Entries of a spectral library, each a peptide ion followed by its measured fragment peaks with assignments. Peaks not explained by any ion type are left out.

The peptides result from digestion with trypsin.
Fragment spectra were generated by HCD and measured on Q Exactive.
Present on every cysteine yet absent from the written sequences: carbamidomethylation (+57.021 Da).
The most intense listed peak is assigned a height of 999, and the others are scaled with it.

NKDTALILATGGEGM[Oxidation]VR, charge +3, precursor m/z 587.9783
145.097; 86 (int TA-CO)
157.133; 170 (int AL-CO)
159.076; 134 (int TG)
173.092; 134 (int TA)
175.119; 421 (y(1))
185.129; 134 (int AL)
187.071; 109 (int GE)
226.120; 170 (b(2)-NH3)
243.146; 172 (b(2))
268.166; 83 (int TAL-H2O)
270.108; 173 (int DTA-H2O)
274.187; 173 (y(2))
286.175; 109 (int TAL)
288.119; 133 (int DTA)
358.174; 137 (b(3))
378.715; 81 (b(7)^2)
401.207; 182 (int DTAL)
414.246; 385 (y(4)-CH4SO)
478.246; 369 (y(4))
530.258; 146 (b(5))
543.290; 95 (y(5)-CH4SO)
600.310; 394 (y(6)-CH4SO)
625.331; 142 (b(6)-H2O)
626.321; 118 (b(6)-NH3)
643.342; 888 (b(6))
657.332; 758 (y(7)-CH4SO)
664.309; 389 (y(6))
721.330; 565 (y(7))
738.415; 100 (b(7)-H2O)
739.405; 79 (b(7)-NH3)
756.425; 999 (b(7))
758.380; 500 (y(8)-CH4SO)
822.378; 335 (y(8))
829.417; 312 (y(9)-CH4SO)
869.508; 112 (b(8))
875.403; 181 (y(9)-H2O)
893.410; 205 (y(9))
942.507; 126 (y(10)-CH4SO)
988.497; 94 (y(10)-H2O)
Reliability: very high

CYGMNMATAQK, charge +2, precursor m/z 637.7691
129.103; 999 (y(1)-H2O)
130.087; 184 (y(1)-NH3)
133.043; 123 (a(1))
136.076; 343 (immonium Y)
147.113; 347 (y(1))
257.161; 47 (y(2)-H2O)
258.145; 94 (y(2)-NH3)
275.172; 65 (y(2))
296.106; 699 (a(2))
324.101; 81 (b(2))
381.124; 270 (b(3))
447.255; 93 (y(4))
518.295; 78 (y(5))
951.445; 160 (y(9))
Reliability: very high

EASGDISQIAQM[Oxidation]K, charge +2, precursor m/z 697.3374
129.102; 564 (y(1)-H2O)
130.086; 224 (y(1)-NH3)
147.113; 420 (y(1))
173.092; 416 (a(2))
183.077; 229 (b(2)-H2O)
201.087; 236 (b(2))
216.098; 188 (int ASG)
260.088; 999 (int SGD)
270.108; 217 (b(3)-H2O)
294.148; 376 (y(2))
327.131; 135 (b(4)-H2O)
329.183; 146 (int ISQ)
404.195; 278 (y(3)-H2O)
405.183; 206 (y(3)-NH3)
422.207; 122 (y(3))
429.246; 427 (y(4)-CH4SO)
442.156; 642 (b(5)-H2O)
493.244; 596 (y(4))
542.328; 206 (y(5)-CH4SO)
606.331; 290 (y(5))
734.387; 118 (y(6))
757.422; 491 (y(7)-CH4SO)
821.421; 678 (y(7))
870.505; 159 (y(8)-CH4SO)
1042.559; 136 (y(10)-CH4SO)
Reliability: very high

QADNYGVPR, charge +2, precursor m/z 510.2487
136.076; 221 (immonium Y)
158.093; 123 (y(1)-NH3)
169.133; 91 (int VP-CO)
172.108; 147 (a(2))
175.119; 450 (y(1))
182.092; 256 (b(2)-H2O)
183.076; 221 (b(2)-NH3)
197.129; 64 (int VP)
200.104; 99 (b(2))
230.077; 134 (int DN)
255.145; 506 (y(2)-NH3)
272.172; 999 (y(2))
297.121; 110 (b(3)-H2O)
298.103; 122 (b(3)-NH3)
371.239; 106 (y(3))
412.148; 103 (b(4)-NH3)
428.262; 839 (y(4))
501.244; 365 (parent-H2O^2)
575.211; 90 (b(5)-NH3)
591.327; 353 (y(5))
631.242; 173 (b(6)-H2O)
688.340; 105 (y(6)-NH3)
705.366; 247 (y(6))
820.405; 416 (y(7))
891.429; 169 (y(8))
Reliability: very high

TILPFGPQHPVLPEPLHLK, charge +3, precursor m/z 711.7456
120.081; 80 (immonium F)
129.102; 92 (y(1)-H2O)
147.113; 36 (y(1))
183.149; 40 (int LP-CO)
187.144; 999 (a(2))
197.128; 71 (b(2)-H2O)
211.144; 43 (int LP)
215.139; 472 (b(2))
217.133; 98 (int PF-CO)
223.155; 38 (int LH-CO)
226.119; 41 (int PQ)
227.102; 40 (int PE)
245.128; 28 (int PF)
251.150; 75 (int LH)
260.197; 47 (y(2))
302.150; 31 (int PFG)
310.212; 38 (b(3)-H2O)
324.156; 29 (int PEP)
348.203; 47 (int PLH)
397.256; 108 (y(3))
420.198; 43 (int GPQH)
461.289; 27 (int PLHL)
527.262; 33 (int PFGPQ)
574.299; 32 (int PEPLH)
607.393; 180 (y(5))
664.318; 155 (int PFGPQH)
687.385; 44 (int PEPLHL)
781.444; 34 (y(14)^2)
781.946; 37 (y(14)^2+i)
833.487; 194 (y(7))
903.507; 80 (y(16)^2)
904.008; 100 (y(16)^2+i)
946.570; 70 (y(8))
960.049; 29 (y(17)^2)
973.523; 78 (b(9)-H2O)
1142.693; 253 (y(10))
1279.754; 27 (y(11))
Reliability: very high

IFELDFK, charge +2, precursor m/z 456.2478
120.081; 999 (immonium F)
129.103; 174 (y(1)-H2O)
130.086; 77 (y(1)-NH3)
147.113; 103 (y(1))
233.166; 169 (a(2))
249.123; 84 (int FE-CO)
261.160; 34 (b(2))
276.172; 48 (y(2)-H2O)
277.121; 65 (int FE)
294.182; 301 (y(2))
340.152; 31 (int ELD-H2O)
358.161; 35 (int ELD)
409.210; 72 (y(3))
505.230; 39 (int FELD)
522.292; 38 (y(4))
651.337; 97 (y(5))
798.406; 119 (y(6))
Reliability: very high